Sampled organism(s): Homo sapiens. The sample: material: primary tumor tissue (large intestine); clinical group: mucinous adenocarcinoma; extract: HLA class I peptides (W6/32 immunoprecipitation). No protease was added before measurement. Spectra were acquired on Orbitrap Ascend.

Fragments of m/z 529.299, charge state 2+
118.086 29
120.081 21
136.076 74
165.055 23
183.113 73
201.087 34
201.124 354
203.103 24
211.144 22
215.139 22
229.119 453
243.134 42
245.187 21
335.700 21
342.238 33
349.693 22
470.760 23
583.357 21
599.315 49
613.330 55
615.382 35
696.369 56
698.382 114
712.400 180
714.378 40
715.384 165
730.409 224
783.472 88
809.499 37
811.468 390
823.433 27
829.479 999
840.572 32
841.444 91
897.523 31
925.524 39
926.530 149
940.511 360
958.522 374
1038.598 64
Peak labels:
- 118.086: y1
- 615.382: y5
- 730.409: y6
- 829.479: y7
- 958.522: y8
- 229.119: b2
- 599.315: b5
- 698.382: b6
- 349.693: b6++
- 811.468: b7
- 940.511: b8
- 470.760: b8++
- 712.400: y6-H2O
- 201.124: a2
- 783.472: a7
- 215.139: int. LE-CO
- 243.134: int. LE
Putative peptide: VEVDRVLEV
Chance of being right: 99%
PTMs: none; Elemental formula: C46H80N12O16; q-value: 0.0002; Source protein: Chromodomain-helicase-DNA-binding protein 9 (CHD9, Q3L8U1); Observed mass: 1056.583 Da; Residues whose order the peaks leave open: none